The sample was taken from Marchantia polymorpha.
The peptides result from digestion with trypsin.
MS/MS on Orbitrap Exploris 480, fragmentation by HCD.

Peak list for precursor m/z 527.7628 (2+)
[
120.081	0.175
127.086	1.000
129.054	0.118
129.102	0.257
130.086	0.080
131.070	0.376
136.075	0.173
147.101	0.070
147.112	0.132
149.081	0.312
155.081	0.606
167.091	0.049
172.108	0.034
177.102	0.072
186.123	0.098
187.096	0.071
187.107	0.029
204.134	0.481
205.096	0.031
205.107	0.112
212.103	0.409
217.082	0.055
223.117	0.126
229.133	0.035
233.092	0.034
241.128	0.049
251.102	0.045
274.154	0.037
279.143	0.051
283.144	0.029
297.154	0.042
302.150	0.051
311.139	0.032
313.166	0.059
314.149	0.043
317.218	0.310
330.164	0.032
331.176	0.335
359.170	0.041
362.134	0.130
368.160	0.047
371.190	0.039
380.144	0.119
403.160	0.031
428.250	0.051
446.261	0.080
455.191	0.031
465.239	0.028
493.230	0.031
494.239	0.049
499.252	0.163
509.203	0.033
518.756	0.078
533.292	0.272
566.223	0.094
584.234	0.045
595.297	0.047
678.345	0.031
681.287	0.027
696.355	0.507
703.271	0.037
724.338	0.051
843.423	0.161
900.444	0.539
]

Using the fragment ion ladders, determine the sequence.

The precursor ion (m/z 527.7628, charge 2+) has a neutral mass of 1053.511 Da.

y series, read from the C-terminus, beginning at water plus a proton (19.018):
y1 147.112: +128.094 = K
y2 204.134: +57.022 = G
y3 317.218: +113.084 = L/I
y4 446.261: +129.043 = E
y5 533.292: +87.031 = S
y6 696.355: +163.063 = Y
y7 843.423: +147.068 = F
y8 900.444: +57.021 = G
Last y -> MH+ (whole peptide): 154.07 = possibly G + P (order not shown)

Take a proton (1.007) as the start and read the b series from the N-terminus:
b2 155.081: +154.074 = possibly G + P (order not shown)
b3 212.103: +57.022 = G
b4 359.170: +147.067 = F

Together the steps give <154.074>GFYSELGK, with each open stretch written as its mass. Any L could be I.

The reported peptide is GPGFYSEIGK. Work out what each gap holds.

154.074: GP, 154.074 by calculation
Its calculated mass is 1053.513 Da, and the precursor gives 1053.511.

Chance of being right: 99%
Peak identities:
* 120.081 = F immonium
* 127.086 = a2
* 129.102 = y1-H2O
* 130.086 = y1-NH3
* 136.075 = Y immonium
* 147.112 = y1
* 155.081 = b2
* 177.102 = int. GF-CO
* 186.123 = y2-H2O
* 187.107 = y2-NH3
* 204.134 = y2
* 205.096 = int. GF
* 212.103 = b3
* 217.082 = int. SE
* 233.092 = int. YS-H2O
* 251.102 = int. YS
* 283.144 = int. FY-CO
* 302.150 = int. PGF
* 311.139 = int. FY
* 317.218 = y3
* 330.164 = int. SEI
* 331.176 = a4
* 359.170 = b4
* 362.134 = int. YSE-H2O
* 368.160 = int. GFY
* 380.144 = int. YSE
* 428.250 = y4-H2O
* 446.261 = y4
* 455.191 = int. GFYS
* 493.230 = int. YSEI
* 499.252 = y9++
* 518.756 = prec-H2O++
* 533.292 = y5
* 678.345 = y6-H2O
* 681.287 = int. PGFYSE
* 696.355 = y6
* 843.423 = y7
* 900.444 = y8